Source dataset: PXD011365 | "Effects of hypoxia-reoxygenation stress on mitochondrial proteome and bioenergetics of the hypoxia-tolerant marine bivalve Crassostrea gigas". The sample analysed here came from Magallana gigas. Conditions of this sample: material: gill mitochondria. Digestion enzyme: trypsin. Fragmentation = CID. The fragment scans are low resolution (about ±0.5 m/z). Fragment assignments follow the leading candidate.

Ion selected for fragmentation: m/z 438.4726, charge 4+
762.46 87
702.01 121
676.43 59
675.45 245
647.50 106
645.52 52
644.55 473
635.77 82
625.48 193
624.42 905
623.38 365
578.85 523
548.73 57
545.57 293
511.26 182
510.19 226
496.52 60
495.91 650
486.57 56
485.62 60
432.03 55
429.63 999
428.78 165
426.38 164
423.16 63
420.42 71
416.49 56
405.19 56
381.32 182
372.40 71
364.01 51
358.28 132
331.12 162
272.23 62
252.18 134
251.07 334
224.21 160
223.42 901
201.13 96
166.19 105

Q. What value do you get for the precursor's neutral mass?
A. 1749.861 Da. Working: subtract the proton mass 1.00728 from the m/z, then multiply by 4.

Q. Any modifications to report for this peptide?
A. Modifications to report: none.

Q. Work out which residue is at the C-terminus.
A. Arginine, R.

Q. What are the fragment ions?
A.
495.91 → y8²⁺ or b8²⁺
644.55 → b11-H2O²⁺
545.57 → y9²⁺
381.32 → b6²⁺ or y6²⁺
331.12 → y2
702.01 → b12-H2O²⁺
166.19 → y2²⁺
420.42 → b3
432.03 → b7²⁺
364.01 → y9³⁺

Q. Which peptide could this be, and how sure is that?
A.
* QYKEIVTQAEDDRR | very strong, 99%

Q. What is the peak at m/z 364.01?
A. You are looking at y9³⁺ at m/z 364.01, which corresponds to the last 9 residues (VTQAEDDRR), charge 3+.

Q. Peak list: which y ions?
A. y2 and y9.